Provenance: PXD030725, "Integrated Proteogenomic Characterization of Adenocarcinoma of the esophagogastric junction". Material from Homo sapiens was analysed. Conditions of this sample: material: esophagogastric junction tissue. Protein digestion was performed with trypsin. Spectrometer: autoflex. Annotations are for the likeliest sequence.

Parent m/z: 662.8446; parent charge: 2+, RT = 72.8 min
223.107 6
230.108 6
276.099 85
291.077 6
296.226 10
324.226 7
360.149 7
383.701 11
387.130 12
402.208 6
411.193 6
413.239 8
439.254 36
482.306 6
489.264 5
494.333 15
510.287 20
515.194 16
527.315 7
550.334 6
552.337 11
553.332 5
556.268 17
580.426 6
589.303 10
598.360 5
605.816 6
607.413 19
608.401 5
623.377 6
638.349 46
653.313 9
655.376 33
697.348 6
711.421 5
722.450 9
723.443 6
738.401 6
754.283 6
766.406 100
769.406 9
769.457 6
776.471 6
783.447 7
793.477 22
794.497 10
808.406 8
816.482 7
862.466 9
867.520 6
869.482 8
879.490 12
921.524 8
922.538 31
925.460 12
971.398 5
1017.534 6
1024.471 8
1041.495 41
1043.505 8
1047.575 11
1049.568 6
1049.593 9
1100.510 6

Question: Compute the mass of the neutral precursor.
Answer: Evaluating 2 × (m/z − 1.00728) gives 1323.675 Da.

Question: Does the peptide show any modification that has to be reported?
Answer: Yes, it carries carbamidomethylation on C12.

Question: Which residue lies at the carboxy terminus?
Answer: Residue: cysteine (C).

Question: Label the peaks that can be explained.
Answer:
276.099 → y2+
324.226 → internal LPL
387.130 → y3-NH3+
413.239 → internal LLDA
439.254 → internal PLLD
494.333 → b5+
510.287 → internal PLLDA
515.194 → y4-NH3+
607.413 → b6+
638.349 → internal PLLDAQ
722.450 → b7+
793.477 → b8+
921.524 → b9+
1024.471 → y9-NH3+
1041.495 → y9+
1049.593 → b10+

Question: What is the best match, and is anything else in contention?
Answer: AVLPLLDAQQPC[Carbamidomethyl] (high, 99%)

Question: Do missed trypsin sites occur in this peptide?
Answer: No site was missed.